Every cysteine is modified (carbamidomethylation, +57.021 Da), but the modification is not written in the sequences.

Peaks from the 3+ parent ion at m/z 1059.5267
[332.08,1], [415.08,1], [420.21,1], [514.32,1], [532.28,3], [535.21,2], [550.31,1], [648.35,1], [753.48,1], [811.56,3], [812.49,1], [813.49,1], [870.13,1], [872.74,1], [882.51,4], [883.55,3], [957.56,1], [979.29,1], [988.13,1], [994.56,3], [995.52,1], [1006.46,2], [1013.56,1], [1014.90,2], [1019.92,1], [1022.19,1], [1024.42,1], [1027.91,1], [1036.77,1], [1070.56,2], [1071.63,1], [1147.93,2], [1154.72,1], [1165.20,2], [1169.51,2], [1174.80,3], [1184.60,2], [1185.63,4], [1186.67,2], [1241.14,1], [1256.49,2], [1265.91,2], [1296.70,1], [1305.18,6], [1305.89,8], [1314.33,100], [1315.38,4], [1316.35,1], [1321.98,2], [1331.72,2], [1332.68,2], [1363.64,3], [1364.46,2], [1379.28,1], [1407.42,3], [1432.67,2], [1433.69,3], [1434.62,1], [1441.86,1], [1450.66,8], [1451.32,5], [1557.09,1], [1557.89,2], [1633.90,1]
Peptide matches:
1. YLSSVPSNFIGHLQSLTFN(+0.98)GMAYIDLCK, probability 0.95
Calculated monoisotopic mass: 3175.5358 Da
Mass error: +7.1 ppm
Cleavages seen: 12 of 27
Measured neutral mass: 3175.558 Da
Ions assigned: b5-H2O at 532.28, y4 at 535.21, y6 at 811.56, y6 13C at 812.49, y7 at 882.51, y7 13C at 883.55, y9 at 1070.56, y9 13C at 1071.63, y20²⁺ at 1165.20, b22-H2O²⁺ at 1174.80, y10 at 1185.63, y10 13C at 1186.67, y23-H2O²⁺ at 1305.18, y23²⁺ at 1314.33, b24²⁺ at 1321.98, y11 at 1332.68, y24²⁺ at 1363.64, y25²⁺ at 1407.42, y12 at 1433.69, y12 13C at 1434.62, y26²⁺ at 1450.66

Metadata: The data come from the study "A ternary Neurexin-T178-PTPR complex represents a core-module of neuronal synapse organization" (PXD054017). Species in the dataset: Mus musculus and Rattus norvegicus. The sample: material: brain membrane fraction; treatment: affinity purification with anti-NRX1-3; method: Orbitrap Elite, CID top10. Digestion enzyme: trypsin. The method of fragmentation was CID. Fragment m/z values are accurate only to about 0.5.